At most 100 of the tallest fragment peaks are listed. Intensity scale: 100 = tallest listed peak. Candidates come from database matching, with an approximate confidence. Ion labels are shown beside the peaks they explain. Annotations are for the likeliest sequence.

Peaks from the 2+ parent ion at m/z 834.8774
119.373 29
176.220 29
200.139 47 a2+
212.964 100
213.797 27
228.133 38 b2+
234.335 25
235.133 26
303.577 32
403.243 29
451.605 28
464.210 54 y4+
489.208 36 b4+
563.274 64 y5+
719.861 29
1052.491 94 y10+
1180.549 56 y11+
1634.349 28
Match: NINM[+15.9949]QSESSVVSSDR, 0.90
Precursor error: -1.1 ppm | Explained intensity: 51% | Cleavages seen: 5 of 14 | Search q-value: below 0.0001

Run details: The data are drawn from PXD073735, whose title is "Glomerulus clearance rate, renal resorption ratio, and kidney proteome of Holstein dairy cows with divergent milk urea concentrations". The sample comes from Bos taurus. The protein sample was treated with trypsin for digestion. Instrument used: Q Exactive HF.